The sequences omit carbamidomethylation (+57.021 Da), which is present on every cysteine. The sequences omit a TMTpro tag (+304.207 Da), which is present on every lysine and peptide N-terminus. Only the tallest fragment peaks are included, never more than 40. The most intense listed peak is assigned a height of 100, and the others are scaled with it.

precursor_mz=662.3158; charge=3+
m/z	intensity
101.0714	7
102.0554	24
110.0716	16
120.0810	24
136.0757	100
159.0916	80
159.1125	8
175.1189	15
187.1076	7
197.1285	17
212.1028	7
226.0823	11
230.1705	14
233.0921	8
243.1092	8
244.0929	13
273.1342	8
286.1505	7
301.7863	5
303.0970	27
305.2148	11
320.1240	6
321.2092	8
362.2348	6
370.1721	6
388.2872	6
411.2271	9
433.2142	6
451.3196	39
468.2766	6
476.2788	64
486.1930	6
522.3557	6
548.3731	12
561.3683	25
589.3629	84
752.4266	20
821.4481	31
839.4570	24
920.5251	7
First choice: GNIYSVNEGNAQNWD (confidence 90%)
Mods: only the fixed ones
Formula: C79[13C]7H126N22[15N]2O30
Calculated monoisotopic mass: 1983.9247 Da
Precursor mass error: +0.4 ppm
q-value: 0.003
Measured neutral mass: 1983.926 Da
Fragment annotation:
y2+ 320.1240
b1+ 362.2348
b2+ 476.2788
b3+ 589.3629
b4+ 752.4266
b5+ 839.4570
b5-H2O+ 821.4481
a3+ 561.3683
internal SV-CO 159.1125
internal SV 187.1076
internal NE-H2O 226.0823
internal QN 243.1092
internal NE 244.0929
imm Q 101.0714
imm E 102.0554
imm Y 136.0757
imm W 159.0916
tag ion 305.2148

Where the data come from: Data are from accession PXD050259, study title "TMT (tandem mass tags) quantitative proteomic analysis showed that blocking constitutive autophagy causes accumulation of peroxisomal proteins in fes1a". Sampled organism(s): Arabidopsis thaliana. Sample details: material: seedlings; medium: MS solid medium. The sample was digested using trypsin. Instrument used: Q Exactive HF. Fragmentation used: HCD.